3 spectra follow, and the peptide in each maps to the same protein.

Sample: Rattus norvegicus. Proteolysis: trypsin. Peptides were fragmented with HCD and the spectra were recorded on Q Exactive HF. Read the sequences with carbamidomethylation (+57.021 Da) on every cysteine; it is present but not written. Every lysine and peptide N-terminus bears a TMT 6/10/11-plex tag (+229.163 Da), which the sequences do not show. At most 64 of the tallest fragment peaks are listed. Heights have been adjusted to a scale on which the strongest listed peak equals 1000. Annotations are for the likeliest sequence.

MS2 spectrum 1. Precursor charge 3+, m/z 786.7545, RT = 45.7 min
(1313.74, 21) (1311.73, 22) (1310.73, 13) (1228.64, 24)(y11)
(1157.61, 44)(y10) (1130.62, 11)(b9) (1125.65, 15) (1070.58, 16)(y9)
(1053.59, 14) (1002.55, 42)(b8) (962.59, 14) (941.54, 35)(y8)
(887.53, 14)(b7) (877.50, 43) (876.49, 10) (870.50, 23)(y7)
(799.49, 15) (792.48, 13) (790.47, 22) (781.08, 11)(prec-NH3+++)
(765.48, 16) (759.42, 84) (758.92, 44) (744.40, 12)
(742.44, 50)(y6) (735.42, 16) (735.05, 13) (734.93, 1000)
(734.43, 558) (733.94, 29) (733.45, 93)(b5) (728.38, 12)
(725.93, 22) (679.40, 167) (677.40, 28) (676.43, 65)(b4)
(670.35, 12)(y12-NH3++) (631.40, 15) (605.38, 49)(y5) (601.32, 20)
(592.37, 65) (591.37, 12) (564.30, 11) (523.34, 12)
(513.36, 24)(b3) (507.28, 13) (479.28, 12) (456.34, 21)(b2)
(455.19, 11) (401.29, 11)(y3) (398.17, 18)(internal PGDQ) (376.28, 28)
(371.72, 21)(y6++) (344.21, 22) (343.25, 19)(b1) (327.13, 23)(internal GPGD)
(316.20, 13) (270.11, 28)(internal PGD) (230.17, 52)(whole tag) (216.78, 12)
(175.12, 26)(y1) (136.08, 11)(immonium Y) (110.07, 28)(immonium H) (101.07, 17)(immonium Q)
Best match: LLGYGPGDQASEAQHGFLLR
Confidence: 99%

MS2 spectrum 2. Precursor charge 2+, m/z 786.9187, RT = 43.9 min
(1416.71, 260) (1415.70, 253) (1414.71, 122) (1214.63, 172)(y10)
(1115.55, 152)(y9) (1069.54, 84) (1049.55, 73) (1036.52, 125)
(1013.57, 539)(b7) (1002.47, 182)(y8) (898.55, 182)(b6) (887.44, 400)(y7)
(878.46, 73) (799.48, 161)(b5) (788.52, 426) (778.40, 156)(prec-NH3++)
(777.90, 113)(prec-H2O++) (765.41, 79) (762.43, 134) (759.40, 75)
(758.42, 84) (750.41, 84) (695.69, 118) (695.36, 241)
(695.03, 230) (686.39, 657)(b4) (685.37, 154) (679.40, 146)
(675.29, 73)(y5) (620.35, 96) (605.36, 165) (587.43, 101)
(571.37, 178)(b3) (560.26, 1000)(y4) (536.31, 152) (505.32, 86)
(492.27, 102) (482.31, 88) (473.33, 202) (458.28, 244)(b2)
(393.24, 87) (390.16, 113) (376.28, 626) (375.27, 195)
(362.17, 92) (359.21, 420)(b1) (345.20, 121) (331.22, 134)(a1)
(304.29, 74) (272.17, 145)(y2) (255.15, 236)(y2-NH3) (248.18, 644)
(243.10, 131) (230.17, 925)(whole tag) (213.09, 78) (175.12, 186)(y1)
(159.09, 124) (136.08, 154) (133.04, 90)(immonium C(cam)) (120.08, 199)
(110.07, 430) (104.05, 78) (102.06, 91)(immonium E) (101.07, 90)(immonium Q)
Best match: EVLDLVDQCPR
Confidence: 99%

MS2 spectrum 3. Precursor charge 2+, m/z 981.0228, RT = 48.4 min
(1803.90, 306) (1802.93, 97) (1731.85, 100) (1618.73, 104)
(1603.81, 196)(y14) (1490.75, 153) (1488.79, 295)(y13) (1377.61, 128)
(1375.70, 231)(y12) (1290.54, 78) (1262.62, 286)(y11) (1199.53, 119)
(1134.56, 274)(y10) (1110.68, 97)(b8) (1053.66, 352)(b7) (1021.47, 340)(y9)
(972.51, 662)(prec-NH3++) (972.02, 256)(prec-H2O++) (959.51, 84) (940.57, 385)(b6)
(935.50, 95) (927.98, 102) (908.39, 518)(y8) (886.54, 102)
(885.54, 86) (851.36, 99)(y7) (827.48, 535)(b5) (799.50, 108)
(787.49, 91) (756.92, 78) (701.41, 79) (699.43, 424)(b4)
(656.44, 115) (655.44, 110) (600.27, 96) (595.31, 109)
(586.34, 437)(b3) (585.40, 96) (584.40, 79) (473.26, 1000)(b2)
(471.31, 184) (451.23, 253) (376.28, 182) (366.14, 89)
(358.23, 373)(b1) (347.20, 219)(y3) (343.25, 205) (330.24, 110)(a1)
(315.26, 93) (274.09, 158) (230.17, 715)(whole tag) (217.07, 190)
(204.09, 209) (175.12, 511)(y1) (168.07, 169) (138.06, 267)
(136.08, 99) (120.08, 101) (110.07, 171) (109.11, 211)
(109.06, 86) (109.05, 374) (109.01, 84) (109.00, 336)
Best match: QDLLQLLGSCQEATR
Confidence: 99%
Probably co-isolated: LQLAMVCYSPDFER, 2+, precursor 979.49. Ions: 451.23 = y3, 471.31 = b2, 584.40 = b3, 655.44 = b4, 885.54 = b6

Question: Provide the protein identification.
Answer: UMP-CMP kinase 2, mitochondrial (Cmpk2, D3ZC63).

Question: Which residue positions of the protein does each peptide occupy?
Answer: LLGYGPGDQASEAQHGFLLR (115-134), QDLLQLLGSCQEATR (144-158), EVLDLVDQCPR (235-245).

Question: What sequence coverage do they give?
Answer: Residue count: 46 covered of 447 total (10%).